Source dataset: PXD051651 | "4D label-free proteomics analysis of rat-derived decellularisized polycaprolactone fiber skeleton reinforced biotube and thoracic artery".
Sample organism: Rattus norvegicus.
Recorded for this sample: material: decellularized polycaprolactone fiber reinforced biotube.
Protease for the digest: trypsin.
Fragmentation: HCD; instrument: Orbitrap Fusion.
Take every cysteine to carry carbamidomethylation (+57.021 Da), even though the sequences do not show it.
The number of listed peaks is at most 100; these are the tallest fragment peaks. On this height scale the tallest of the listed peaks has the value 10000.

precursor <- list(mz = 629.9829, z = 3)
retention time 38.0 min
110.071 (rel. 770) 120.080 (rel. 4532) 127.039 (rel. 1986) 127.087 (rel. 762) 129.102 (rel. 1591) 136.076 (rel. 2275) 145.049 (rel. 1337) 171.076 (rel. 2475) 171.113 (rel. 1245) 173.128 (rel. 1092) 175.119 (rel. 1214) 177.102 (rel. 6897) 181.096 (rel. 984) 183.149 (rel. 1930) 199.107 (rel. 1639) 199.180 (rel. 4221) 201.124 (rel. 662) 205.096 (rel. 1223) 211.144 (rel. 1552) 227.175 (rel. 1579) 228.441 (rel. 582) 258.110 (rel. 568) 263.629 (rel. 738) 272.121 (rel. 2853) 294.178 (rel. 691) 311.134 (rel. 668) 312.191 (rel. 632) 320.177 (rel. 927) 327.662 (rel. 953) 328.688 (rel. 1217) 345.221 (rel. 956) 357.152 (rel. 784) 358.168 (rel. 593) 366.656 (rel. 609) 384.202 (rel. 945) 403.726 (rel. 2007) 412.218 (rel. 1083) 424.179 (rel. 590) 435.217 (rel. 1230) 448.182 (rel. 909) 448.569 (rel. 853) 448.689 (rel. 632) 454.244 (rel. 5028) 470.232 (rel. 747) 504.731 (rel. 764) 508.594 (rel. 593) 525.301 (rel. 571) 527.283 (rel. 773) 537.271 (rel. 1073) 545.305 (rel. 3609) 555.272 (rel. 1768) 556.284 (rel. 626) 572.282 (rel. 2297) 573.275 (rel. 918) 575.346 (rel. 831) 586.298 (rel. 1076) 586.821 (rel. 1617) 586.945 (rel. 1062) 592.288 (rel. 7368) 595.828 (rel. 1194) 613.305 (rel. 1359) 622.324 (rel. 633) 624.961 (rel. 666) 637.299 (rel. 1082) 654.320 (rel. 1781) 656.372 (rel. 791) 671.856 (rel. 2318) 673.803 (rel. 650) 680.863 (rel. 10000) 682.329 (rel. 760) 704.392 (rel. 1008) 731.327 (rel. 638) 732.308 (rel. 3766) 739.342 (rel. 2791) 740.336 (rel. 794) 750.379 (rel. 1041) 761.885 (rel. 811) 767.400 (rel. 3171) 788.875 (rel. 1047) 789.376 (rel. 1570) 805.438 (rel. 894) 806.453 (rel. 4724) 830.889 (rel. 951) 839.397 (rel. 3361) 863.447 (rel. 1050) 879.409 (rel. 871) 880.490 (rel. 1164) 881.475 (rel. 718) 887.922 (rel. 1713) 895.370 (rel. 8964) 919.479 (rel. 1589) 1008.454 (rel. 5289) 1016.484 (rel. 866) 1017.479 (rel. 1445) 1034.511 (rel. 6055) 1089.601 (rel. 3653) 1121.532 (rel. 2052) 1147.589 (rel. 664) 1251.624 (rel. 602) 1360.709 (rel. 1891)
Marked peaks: {"y4": 435.217, "y5": 572.282, "y6": 732.308, "y6²⁺": 366.656, "y7": 895.370, "y7²⁺": 448.182, "y8": 1008.454, "y8²⁺": 504.731, "y9": 1121.532, "y11²⁺": 682.329, "y12²⁺": 739.342, "y13²⁺": 788.875, "y14²⁺": 839.397, "y15²⁺": 887.922, "y15³⁺": 592.288, "b2": 211.144, "b3": 312.191, "b5": 525.301, "b7": 767.400, "b8": 880.490, "y1-H2O": 129.102, "y11-NH3²⁺": 673.803, "y14-NH3²⁺": 830.889, "y15-NH3²⁺": 879.409, "b3-H2O": 294.178, "b6-NH3": 622.324, "b7-NH3": 750.379, "b8-NH3": 863.447, "b13-H2O²⁺": 761.885, "a2": 183.149, "int(NNQ)": 357.152, "int(PTVN)": 412.218, "int(NNQL)": 470.232, "int(PTVNNQ)": 654.320, "immonium H": 110.071, "immonium Y": 136.076, "y13²⁺ M+1": 789.376}
Candidate sequences:
1. LPTVNNQLIYCHSNSK (99%)
Error: -2.1 ppm | Intensity explained: 39% | Backbone bonds with an ion: 11 of 15 | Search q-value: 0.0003 | Source protein: Calpain-5 (Capn5, Q8R4C0) | Position in protein: 140-155 | Species: Rattus norvegicus | Neutral mass: 1886.927 Da
Probably co-isolated: LLDNTESTLVR (2+, m/z 630.84): y1 175.119, b2 227.175, y5 575.346, y6 704.392, y7 805.438, y8 919.479, y9 1034.511, y10 1147.589